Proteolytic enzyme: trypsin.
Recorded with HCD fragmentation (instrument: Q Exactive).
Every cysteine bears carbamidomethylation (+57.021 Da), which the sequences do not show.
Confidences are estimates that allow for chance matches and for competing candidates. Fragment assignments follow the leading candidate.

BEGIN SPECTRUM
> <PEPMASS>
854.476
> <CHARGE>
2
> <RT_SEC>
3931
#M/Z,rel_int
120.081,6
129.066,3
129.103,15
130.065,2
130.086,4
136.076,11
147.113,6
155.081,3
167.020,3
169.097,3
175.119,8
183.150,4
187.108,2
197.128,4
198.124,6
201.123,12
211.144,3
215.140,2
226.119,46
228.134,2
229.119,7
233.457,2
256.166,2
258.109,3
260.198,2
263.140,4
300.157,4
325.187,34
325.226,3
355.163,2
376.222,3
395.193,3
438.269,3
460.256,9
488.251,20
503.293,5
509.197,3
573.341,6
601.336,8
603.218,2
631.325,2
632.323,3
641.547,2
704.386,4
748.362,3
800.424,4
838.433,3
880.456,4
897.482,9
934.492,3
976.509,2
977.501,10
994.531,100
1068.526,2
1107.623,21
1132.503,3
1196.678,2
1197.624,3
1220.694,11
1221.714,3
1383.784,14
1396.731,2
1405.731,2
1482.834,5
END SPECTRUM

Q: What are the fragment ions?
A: 175.119 (y1); 503.293 (y4); 800.424 (y7); 897.482 (y8); 994.531 (y9); 1107.623 (y10); 1220.694 (y11); 1482.834 (y13); 226.119 (b2); 325.187 (b3); 488.251 (b4); 601.336 (b5); 880.456 (y8-NH3); 977.501 (y9-NH3); 198.124 (a2); 460.256 (a4); 573.341 (a5); 169.097 (PA internal); 183.150 (LP-CO internal); 201.123 (LS internal); 211.144 (LP internal); 228.134 (QV internal); 258.109 (EQ internal); 263.140 (VY internal); 376.222 (VYI internal); 395.193 (PPAE internal); 136.076 (imm Y)

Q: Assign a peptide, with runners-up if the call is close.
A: PQVYILPPPAEQLSR (almost certain)

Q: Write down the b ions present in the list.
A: b2, b3, b4 and b5.

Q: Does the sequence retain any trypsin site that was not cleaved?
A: No missed sites.

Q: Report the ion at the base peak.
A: The peak at m/z 994.531 is the ion y9, which here means the last 9 residues (PPPAEQLSR), charge 1+.